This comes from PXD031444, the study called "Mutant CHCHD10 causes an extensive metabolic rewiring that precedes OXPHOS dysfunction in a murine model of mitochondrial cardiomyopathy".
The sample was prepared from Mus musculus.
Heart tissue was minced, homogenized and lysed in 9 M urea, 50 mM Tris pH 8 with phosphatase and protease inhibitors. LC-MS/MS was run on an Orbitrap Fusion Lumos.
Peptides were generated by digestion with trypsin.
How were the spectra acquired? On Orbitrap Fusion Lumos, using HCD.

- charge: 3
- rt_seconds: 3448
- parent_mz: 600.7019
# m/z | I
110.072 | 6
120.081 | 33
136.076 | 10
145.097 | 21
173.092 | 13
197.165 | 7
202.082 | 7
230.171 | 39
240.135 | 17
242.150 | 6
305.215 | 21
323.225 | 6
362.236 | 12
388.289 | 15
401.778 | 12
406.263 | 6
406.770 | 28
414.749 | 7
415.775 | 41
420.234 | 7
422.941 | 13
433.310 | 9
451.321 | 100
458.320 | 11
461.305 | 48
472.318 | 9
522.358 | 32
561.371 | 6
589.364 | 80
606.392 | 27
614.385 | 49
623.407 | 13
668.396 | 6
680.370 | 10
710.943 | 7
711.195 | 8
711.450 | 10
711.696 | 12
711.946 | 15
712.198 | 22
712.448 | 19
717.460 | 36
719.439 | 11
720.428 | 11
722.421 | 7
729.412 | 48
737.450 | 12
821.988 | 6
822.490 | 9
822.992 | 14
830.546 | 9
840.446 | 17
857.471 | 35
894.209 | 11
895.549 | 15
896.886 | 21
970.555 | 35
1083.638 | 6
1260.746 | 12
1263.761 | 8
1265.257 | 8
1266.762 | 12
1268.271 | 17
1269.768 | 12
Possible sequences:
1) GVQK(tmtpro)ILQDYK(tmtpro): 99%
PTMs: a TMTpro tag on K4 and a TMTpro tag on K10; Elemental formula: C70[13C]14H140N16[15N]4O22; Calculated monoisotopic mass: 1799.0802 Da; Mass error: +2.0 ppm; Intensity explained: 39%; Taxon: Mus musculus
Assigned peaks: 136.076 = imm Y | 305.215 = intact tag | 406.770 = b5-18^2 | 415.775 = b5^2 | 420.234 = y4-18^2 | 433.310 = y1-18 | 451.321 = y1 | 472.318 = b6^2 | 614.385 = y2 | 717.460 = b4 | 729.412 = y3 | 830.546 = b5 | 840.446 = y4-17 | 857.471 = y4 | 970.555 = y5 | 1083.638 = y6